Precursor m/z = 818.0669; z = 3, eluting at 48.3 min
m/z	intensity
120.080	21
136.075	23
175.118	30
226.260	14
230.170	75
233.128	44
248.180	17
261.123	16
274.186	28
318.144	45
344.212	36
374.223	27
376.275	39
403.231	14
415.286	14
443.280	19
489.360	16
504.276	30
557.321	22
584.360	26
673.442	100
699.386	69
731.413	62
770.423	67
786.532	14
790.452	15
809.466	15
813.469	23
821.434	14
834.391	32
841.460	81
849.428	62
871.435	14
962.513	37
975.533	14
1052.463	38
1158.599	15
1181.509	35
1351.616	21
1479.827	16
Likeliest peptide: [TMT6plex]-GSPLN[Deamidated]AAPYGIESMSQDTEVR [0.99]
Chemical formula: C101[13C]4H167N26[15N]O38S; Calculated mass: 2451.1791 Da; Explained intensity: 58%; Cleavages seen: 14 of 20; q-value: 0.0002; Species: Homo sapiens; Order taken from the database: G1-S2, P3-L4, P8-Y9, S13-M14, S15-D17
Peak labels:
136.075 immonium Y
175.118 y1+
230.170 intact tag
233.128 int. PY-CO
261.123 int. PY
274.186 y2+
318.144 int. PYG
374.223 b2+
403.231 y3+
443.280 a3+
504.276 y4+
584.360 b4+
699.386 b5+
770.423 b6+
813.469 a7+
834.391 y7+
841.460 b7+
1052.463 y9+
1158.599 b10+
1181.509 y10+
1351.616 y12+

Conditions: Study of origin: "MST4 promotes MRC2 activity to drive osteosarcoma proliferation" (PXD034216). The material is from Homo sapiens. Sample conditions: strain: SaOS-2; material: osteosarcoma cells; tmt mix: MST4 overexpression and empty vector control, three replicates each. Cleaved with trypsin. Run on Orbitrap Fusion, fragmented with HCD.